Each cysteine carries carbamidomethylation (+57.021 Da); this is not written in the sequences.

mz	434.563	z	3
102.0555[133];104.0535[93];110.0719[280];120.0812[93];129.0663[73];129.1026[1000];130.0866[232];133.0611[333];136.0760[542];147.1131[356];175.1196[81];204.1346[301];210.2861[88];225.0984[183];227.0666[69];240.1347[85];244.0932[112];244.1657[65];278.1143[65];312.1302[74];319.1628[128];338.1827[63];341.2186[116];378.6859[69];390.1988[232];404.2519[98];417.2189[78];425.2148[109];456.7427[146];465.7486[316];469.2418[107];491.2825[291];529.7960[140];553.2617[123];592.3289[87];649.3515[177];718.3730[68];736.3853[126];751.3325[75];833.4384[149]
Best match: DQKPPSGTSGSLK
ID confidence: 99%
Modifications: none; Formula: C54H92N16O21; Matched intensity: 51%; Cleavages seen: 9 of 12; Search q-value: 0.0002; Protein match: Neuferricin-like (LOC116300332, A0A6P8IF01); Position in protein: 35-47; Order taken from the database: D1-Q2, G10-L12
Identified fragments:
y1-H2O 129.1026
y1-NH3 130.0866
y1 147.1131
b2-NH3 227.0666
b2 244.0932
y4 404.2519
y9^2+ 417.2189
y10-H2O^2+ 456.7427
y10^2+ 465.7486
b4 469.2418
y5 491.2825
y11^2+ 529.7960
y6 592.3289
y7 649.3515
y8-H2O 718.3730
y8 736.3853
y9 833.4384

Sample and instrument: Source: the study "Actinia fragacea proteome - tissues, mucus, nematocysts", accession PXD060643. The sample was sourced from Actinia fragacea. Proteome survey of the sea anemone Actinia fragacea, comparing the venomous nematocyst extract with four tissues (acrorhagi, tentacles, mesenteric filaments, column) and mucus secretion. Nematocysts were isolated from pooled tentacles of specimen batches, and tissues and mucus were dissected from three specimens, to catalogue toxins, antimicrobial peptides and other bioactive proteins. Conditions of this sample: extract: SDT buffer protein extract, trypsin digest. Proteins were subjected to digestion with trypsin. The instrument in this experiment was Q Exactive HF; ions were fragmented by HCD.